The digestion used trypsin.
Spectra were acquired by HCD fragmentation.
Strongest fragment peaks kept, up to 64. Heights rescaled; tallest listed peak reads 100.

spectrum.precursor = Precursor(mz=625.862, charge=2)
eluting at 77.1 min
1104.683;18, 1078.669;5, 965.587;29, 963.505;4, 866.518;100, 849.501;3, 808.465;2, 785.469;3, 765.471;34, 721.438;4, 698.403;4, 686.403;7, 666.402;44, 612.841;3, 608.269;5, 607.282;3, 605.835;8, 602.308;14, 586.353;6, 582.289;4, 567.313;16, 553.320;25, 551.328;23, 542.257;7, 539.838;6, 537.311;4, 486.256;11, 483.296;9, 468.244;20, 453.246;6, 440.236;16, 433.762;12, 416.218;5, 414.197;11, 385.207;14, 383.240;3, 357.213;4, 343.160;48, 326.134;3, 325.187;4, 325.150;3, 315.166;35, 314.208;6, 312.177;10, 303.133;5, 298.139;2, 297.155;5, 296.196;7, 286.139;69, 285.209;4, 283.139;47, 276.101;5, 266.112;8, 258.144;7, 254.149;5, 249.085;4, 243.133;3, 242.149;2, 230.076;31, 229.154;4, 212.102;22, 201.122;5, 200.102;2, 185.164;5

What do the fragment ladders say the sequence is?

In neutral form, the 2+ precursor at m/z 625.862 has a mass of 1249.709 Da.

y series read C-terminus first; origin at water plus a proton (19.018):
y2 312.177: +293.159 = a gap that could be H + R
y3 440.236: +128.059 = Q
y4 553.320: +113.084 = L/I
y5 666.402: +113.082 = L/I
y6 765.471: +99.069 = V
y7 866.518: +101.047 = T
y8 965.587: +99.069 = V
y9 1078.669: +113.082 = L/I
Step from the last y ion to MH+: 172.05 = a gap that could be D + G

b ladder, read from the N-terminal end, beginning with a proton (1.007):
b2 286.139: +285.132 = a gap that could be E + R, or V + W
b3 385.207: +99.068 = V
b4 486.256: +101.049 = T
b6 698.403: +212.147 = a gap that could be L/I + V

These steps get as far as {172.05}LVTVLLQ{293.159}, leaving the gaps open. Read L as L or I.

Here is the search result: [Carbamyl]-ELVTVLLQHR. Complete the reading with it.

Gap 172.05 -> [Carbamyl]-E (172.048)
Gap 293.159 -> HR (293.160)
Peptide mass: 1249.714 Da (calculated).

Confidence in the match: confident, 99%
Annotated peaks: 201.122 int(VT); 242.149 int(LQ); 258.144 a2; 286.139 b2; 296.196 int(LVT-H2O); 312.177 y2; 314.208 int(LVT); 357.213 a3; 383.240 y6(2+); 385.207 b3; 433.762 y7(2+); 440.236 y3; 468.244 b4-H2O; 483.296 y8(2+); 486.256 b4; 539.838 y9(2+); 553.320 y4; 567.313 b5-H2O; 666.402 y5; 698.403 b6; 765.471 y6; 866.518 y7; 965.587 y8; 1078.669 y9